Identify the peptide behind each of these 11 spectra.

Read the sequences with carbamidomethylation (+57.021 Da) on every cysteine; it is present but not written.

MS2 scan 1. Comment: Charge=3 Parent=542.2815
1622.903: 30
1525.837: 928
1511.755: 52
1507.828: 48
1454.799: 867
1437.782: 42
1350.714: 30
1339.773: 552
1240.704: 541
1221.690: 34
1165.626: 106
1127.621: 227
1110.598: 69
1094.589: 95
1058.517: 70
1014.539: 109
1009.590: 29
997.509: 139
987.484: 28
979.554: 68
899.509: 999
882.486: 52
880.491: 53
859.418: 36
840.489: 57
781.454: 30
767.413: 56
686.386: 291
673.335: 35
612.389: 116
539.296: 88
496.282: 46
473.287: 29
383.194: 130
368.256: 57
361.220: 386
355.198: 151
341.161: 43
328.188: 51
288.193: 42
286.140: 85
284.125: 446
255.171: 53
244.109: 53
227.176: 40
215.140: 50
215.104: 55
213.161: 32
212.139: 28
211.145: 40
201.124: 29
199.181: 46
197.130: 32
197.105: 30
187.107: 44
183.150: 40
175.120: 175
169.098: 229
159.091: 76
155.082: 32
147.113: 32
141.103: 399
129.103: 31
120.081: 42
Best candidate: LPGWIAQWHEM[Oxidation]IK [0.90]
Ions assigned: 159.091 [Imm-W], 1058.517 [y8], 1511.755 [y12], 211.145 [b2], 183.150 [a2], 859.418 [y6], 673.335 [y5], 147.113 [y1], 129.103 [y1-H2O], 987.484 [y7]

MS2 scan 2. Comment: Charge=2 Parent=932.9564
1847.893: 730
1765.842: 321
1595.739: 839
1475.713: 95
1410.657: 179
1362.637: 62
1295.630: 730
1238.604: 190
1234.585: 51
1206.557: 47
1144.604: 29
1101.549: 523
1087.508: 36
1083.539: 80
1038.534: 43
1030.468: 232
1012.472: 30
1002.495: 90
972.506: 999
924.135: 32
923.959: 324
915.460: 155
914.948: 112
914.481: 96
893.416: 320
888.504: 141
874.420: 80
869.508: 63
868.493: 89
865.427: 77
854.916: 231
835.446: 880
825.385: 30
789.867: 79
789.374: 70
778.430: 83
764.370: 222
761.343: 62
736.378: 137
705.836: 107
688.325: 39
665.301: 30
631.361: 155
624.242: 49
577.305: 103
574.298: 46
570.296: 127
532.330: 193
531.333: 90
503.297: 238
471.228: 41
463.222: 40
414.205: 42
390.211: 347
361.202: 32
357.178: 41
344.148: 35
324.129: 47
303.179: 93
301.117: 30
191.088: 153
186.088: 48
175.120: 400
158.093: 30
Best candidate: VGIGQDGHEHGFQISQR [0.99]
Ions assigned: 972.506 [y8], 835.446 [y7], 1595.739 [y14], 1295.630 [y11], 1101.549 [y9], 175.120 [y1], 390.211 [y3], 923.959 [precursor-H2O^2], 1765.842 [y16], 893.416 [b9], 503.297 [y4], 1030.468 [b10], 854.916 [y15^2], 764.370 [b8], 1238.604 [y10], 1410.657 [y12], 631.361 [y5], 736.378 [a8], 570.296 [b6], 705.836 [y12^2], 1475.713 [b14], 303.179 [y2], 778.430 [y6], 1083.539 [y9-H2O], 874.420 [y16-H2O^2], 789.867 [y14-NH3^2], 789.374 [y14-H2O^2], 1362.637 [b13], 761.343 [y13-NH3^2], 186.088 [internal-GQ], 324.129 [internal-GHE], 1087.508 [b11], 301.117 [internal-GQD], 1012.472 [b10-H2O], 158.093 [y1-NH3]

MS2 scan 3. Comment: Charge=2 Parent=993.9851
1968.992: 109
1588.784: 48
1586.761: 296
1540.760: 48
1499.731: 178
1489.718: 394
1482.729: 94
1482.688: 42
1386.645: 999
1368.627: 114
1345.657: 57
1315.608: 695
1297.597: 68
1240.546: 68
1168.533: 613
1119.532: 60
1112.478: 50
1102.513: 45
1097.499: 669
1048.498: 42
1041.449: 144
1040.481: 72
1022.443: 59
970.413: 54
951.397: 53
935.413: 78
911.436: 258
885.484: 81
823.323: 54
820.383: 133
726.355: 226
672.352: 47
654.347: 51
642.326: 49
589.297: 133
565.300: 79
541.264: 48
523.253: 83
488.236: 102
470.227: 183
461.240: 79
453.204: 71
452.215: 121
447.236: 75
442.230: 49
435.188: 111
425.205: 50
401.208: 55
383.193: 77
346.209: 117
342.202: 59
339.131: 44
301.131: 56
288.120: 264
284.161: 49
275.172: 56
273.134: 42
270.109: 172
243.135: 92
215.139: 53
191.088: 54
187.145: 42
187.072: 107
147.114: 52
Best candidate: GETLSIAFAGEGQHQDAGAK [0.90]
Ions assigned: 1386.645 [y14], 1315.608 [y13], 1097.499 [y11], 1168.533 [y12], 1586.761 [y16], 288.120 [b3], 911.436 [y9], 726.355 [y7], 470.227 [b5-H2O], 1499.731 [y15], 270.109 [b3-H2O], 589.297 [y6], 346.209 [y4], 1368.627 [y14-H2O], 187.072 [b2], 488.236 [b5], 461.240 [y5], 383.193 [b4-H2O], 1040.481 [y10], 1297.597 [y13-H2O], 275.172 [y3], 401.208 [b4], 215.139 [internal-TL], 147.114 [y1], 654.347 [b7-H2O], 672.352 [b7], 187.145 [internal-TL-CO]

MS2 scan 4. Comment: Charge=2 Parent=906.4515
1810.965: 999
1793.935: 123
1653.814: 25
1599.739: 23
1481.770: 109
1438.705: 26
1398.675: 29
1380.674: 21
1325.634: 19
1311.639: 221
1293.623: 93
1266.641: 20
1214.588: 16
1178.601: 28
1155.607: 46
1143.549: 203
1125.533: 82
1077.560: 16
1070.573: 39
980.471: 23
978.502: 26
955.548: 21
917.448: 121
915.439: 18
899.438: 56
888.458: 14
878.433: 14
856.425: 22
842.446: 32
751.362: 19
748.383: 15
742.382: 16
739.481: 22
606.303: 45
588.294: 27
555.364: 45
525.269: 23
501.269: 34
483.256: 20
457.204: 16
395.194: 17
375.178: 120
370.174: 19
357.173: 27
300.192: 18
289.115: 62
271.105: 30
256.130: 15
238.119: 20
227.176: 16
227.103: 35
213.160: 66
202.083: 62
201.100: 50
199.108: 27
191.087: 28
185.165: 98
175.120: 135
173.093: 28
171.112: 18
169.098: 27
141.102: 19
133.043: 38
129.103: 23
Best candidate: VACPTQDDADALPVIAR [0.90]
Ions assigned: 175.120 [y1], 1481.770 [y14], 1155.607 [y11], 555.364 [y5], 133.043 [Imm-C(cam)], 739.481 [y7], 1266.641 [y12-NH3], 171.112 [b2]

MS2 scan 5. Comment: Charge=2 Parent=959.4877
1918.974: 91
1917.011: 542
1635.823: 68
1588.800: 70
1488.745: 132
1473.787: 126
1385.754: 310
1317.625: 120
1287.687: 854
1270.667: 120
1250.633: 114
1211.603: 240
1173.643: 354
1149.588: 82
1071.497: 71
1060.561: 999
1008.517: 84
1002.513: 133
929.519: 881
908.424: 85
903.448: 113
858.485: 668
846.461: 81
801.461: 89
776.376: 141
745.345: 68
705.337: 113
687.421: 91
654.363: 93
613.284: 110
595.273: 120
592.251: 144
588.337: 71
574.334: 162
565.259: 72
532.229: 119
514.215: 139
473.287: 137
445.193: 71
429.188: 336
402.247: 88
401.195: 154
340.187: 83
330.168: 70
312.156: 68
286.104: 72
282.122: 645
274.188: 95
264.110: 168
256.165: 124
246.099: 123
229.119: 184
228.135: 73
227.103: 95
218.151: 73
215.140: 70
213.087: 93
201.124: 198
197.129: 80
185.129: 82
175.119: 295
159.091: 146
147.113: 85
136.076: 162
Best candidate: DLTDSVNLMAGNLTAQVR [0.99]
Ions assigned: 1060.561 [y10], 929.519 [y9], 1287.687 [y12], 858.485 [y8], 1173.643 [y11], 175.119 [y1], 201.124 [a2], 229.119 [b2], 574.334 [y5], 514.215 [b5-H2O], 473.287 [y4], 1473.787 [y14], 1270.667 [y12-NH3], 532.229 [b5], 613.284 [b6-H2O], 274.188 [y2], 687.421 [y6], 801.461 [y7], 402.247 [y3], 197.129 [internal-LT-H2O], 228.135 [internal-NL], 445.193 [b4], 330.168 [b3], 215.140 [internal-LT], 745.345 [b7], 312.156 [b3-H2O]

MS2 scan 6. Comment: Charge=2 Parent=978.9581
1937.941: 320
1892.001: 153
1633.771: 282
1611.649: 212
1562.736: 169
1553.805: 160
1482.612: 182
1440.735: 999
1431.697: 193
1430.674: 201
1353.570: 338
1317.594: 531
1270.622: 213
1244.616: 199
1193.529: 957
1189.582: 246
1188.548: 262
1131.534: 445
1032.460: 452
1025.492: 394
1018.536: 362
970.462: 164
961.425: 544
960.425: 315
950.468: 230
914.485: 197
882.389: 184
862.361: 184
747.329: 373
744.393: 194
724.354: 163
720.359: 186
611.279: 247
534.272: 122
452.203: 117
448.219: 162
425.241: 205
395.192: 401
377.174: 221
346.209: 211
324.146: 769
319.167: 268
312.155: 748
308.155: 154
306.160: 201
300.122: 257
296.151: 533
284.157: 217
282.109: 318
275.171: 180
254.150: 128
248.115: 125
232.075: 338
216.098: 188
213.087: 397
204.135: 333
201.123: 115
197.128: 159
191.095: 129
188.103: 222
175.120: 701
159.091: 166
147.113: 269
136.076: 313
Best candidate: HWAGPEETVSAMSVEAAGK [0.90]
Ions assigned: 324.146 [b2], 296.151 [a2], 204.135 [y2], 1633.771 [y17], 147.113 [y1], 950.468 [y10], 377.174 [b3-H2O], 346.209 [y4], 275.171 [y3], 1562.736 [y16], 159.091 [Imm-W], 452.203 [b4]

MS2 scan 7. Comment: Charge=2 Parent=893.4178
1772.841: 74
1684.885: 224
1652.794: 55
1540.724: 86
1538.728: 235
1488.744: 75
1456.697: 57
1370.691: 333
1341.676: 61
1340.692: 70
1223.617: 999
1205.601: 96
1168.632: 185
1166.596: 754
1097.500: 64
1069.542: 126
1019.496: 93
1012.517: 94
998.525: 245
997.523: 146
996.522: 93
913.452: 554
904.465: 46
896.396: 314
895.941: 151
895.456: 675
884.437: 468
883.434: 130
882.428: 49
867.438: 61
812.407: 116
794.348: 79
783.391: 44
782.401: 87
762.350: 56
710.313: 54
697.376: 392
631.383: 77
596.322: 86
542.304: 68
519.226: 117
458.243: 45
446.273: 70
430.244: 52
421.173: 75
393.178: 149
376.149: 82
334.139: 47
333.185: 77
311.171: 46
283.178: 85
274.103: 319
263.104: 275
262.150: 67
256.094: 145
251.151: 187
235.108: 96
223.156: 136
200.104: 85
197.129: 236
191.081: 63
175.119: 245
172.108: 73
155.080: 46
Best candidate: FDADGDGLITADEYKR [0.90]
Ions assigned: 263.104 [b2], 175.119 [y1], 235.108 [a2], 882.428 [y7], 334.139 [b3]

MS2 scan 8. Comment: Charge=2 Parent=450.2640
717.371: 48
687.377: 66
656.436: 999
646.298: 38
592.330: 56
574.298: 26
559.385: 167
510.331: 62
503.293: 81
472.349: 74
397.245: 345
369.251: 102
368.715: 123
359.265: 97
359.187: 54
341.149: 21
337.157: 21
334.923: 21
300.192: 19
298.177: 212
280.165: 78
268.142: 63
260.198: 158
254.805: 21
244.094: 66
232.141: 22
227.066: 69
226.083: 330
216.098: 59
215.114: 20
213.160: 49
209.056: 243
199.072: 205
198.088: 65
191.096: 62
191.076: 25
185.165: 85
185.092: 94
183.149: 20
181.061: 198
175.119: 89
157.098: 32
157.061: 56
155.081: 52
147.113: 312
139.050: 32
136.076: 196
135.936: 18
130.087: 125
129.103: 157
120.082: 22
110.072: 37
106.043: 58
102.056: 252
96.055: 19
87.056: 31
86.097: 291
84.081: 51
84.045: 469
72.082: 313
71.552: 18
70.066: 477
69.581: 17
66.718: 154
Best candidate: ENPSLVIK [0.99]
Ions assigned: 656.436 [y6], 70.066 [Imm-P], 84.045 [Imm-E-H2O], 397.245 [internal-PSLV], 226.083 [b2-H2O], 72.082 [Imm-V], 147.113 [y1], 86.097 [Imm-L/I], 102.056 [a1], 298.177 [internal-PSL], 559.385 [y5], 260.198 [y2], 129.103 [y1-H2O], 130.087 [y1-NH3], 359.265 [y3], 185.092 [internal-PS], 185.165 [internal-LV-CO], 280.165 [internal-PSL-H2O], 472.349 [y4], 227.066 [b2-NH3], 244.094 [b2], 510.331 [internal-PSLVI], 216.098 [a2], 84.081 [Imm-K-NH3], 213.160 [internal-LV], 157.098 [internal-PS-CO], 87.056 [Imm-N], 341.149 [b3], 300.192 [internal-SLV]

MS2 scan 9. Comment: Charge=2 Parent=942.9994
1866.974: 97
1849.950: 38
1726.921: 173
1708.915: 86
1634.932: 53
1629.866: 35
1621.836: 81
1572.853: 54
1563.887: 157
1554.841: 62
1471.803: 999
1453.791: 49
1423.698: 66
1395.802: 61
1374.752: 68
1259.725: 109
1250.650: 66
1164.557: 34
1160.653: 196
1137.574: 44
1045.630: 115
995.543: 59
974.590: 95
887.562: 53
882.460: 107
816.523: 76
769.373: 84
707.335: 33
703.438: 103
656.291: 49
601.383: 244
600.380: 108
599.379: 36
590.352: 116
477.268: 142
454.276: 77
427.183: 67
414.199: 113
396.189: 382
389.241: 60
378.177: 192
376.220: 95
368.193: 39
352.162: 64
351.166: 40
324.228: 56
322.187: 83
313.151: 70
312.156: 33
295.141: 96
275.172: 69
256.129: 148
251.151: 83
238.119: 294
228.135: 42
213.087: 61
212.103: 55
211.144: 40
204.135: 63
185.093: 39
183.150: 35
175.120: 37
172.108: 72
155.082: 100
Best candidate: TGPGTPDVDASALLLTTAGK [0.99]
Ions assigned: 1471.803 [y15], 396.189 [b5-H2O], 238.119 [b3-H2O], 1160.653 [y12], 1726.921 [y18], 256.129 [b3], 477.268 [y5], 590.352 [y6], 1045.630 [y11], 414.199 [b5], 1259.725 [y13], 703.438 [y7], 155.082 [internal-GP], 295.141 [b4-H2O], 376.220 [y4], 974.590 [y10], 1708.915 [y18-H2O], 816.523 [y8], 313.151 [b4], 275.172 [y3], 1374.752 [y14], 427.183 [internal-PDVD], 204.135 [y2], 1554.841 [y16-H2O], 213.087 [internal-PD], 212.103 [internal-GPG], 1572.853 [y16], 887.562 [y9], 1453.791 [y15-H2O], 228.135 [a3], 185.093 [internal-PD-CO], 1629.866 [y17], 1164.557 [b13-H2O], 312.156 [internal-PDV], 707.335 [b8-H2O]

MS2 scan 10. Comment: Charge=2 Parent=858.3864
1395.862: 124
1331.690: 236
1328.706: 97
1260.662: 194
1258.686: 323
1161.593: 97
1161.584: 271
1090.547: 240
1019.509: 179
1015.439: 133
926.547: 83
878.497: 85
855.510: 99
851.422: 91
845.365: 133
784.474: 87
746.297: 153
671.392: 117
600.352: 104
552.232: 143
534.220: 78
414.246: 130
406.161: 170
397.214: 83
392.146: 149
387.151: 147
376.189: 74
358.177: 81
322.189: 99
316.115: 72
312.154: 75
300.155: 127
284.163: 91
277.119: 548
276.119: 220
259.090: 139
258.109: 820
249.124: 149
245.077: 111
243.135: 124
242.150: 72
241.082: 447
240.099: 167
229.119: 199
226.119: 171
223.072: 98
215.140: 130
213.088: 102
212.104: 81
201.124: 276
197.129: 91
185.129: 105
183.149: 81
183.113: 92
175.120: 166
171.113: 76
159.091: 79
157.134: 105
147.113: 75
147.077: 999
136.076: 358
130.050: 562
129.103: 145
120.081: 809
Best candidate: EVFEDGSVTSLFEEQ [0.90]
Ions assigned: 147.077 [y1], 258.109 [y2-H2O], 120.081 [Imm-F], 130.050 [y1-NH3], 277.119 [internal-FE], 201.124 [a2], 276.119 [y2], 229.119 [b2], 406.161 [internal-FEE], 746.297 [b7-H2O], 392.146 [internal-FED], 249.124 [internal-FE-CO], 387.151 [y3-H2O], 552.232 [y4], 259.090 [y2-NH3], 845.365 [b8-H2O], 245.077 [internal-ED], 358.177 [b3-H2O], 534.220 [y4-H2O], 376.189 [b3]

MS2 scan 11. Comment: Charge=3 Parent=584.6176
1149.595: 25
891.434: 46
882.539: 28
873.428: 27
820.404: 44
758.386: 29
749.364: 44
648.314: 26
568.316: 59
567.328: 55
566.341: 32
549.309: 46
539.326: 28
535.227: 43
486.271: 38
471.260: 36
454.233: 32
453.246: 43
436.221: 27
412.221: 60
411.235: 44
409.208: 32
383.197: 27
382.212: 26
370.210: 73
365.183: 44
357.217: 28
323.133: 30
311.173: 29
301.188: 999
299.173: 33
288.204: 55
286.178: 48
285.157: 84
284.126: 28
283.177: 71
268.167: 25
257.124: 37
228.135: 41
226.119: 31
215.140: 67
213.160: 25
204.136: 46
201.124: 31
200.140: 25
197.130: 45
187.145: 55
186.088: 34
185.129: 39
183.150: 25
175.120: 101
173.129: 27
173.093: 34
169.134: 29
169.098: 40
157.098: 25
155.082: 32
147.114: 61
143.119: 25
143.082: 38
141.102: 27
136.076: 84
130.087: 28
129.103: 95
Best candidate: AAAGDTNLFAATLECAR [0.90]
Ions assigned: 175.120 [y1], 891.434 [y8], 749.364 [y6], 820.404 [y7], 535.227 [y4], 143.082 [b2], 873.428 [y8-H2O], 648.314 [y5]

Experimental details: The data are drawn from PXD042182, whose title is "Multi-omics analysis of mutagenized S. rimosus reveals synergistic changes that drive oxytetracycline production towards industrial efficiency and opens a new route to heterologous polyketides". This one is from Streptomyces rimosus subsp. rimosus. Digested with trypsin. The peptides were measured on Q Exactive HF. Where isotope peaks gave a fragment's charge, it was converted to its singly charged m/z.